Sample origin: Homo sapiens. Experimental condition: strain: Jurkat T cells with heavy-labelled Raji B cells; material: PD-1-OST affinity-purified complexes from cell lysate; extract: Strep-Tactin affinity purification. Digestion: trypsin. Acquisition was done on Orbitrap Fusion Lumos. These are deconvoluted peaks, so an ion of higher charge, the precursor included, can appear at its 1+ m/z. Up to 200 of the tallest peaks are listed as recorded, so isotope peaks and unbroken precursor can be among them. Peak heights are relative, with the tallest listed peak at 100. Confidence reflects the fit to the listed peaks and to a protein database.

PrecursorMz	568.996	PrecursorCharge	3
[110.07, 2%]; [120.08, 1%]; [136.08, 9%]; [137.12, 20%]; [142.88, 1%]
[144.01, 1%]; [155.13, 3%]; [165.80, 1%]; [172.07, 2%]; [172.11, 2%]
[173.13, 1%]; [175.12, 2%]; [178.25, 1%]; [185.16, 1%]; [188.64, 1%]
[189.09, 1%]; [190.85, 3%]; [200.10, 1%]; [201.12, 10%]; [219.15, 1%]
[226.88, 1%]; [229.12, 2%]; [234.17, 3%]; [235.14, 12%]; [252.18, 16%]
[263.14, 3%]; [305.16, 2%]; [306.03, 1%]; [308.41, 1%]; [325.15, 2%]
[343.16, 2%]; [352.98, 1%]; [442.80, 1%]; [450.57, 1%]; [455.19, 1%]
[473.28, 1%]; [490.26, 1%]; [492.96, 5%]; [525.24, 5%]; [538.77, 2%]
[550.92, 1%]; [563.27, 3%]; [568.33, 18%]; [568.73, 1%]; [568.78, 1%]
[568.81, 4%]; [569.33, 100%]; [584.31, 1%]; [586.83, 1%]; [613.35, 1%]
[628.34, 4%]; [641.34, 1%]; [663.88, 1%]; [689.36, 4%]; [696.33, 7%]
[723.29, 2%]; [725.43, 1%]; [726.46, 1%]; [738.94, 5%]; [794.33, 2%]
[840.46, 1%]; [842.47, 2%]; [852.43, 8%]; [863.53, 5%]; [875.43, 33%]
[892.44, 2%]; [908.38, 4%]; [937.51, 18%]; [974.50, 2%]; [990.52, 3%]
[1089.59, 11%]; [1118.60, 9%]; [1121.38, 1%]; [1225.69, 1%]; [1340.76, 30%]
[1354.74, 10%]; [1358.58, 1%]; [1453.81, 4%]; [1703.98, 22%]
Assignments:
  110.07 imm H
  136.08 imm Y
  137.12 y1-H2O
  155.13 y1
  201.12 a2
  229.12 b2
  234.17 y2-H2O
  252.18 y2
  490.26 b9++
  492.96 y13+++
  586.83 y10++
  613.35 y11-H2O++
  628.34 b11++
  726.46 y6
  738.94 y13++
  842.47 b8
  863.53 y7
  1225.69 y11-H2O
  1340.76 y12
  1354.74 b12
  1453.81 b13
Top hit: DIK[+8.0142]PAATHHYLVVPK[+8.0142]
Assignment confidence: secure
Modifications: a heavy SILAC label on K3 and a heavy SILAC label on K15 | Calculated mass: 1703.9694 Da | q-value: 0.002 | From protein: Adenosine 5'-monophosphoramidase HINT3 (HINT3, Q9NQE9) | Protein's organism: Homo sapiens | Order not shown by the fragments: D1-I2, P4-A5, A6-H8, Y10-L11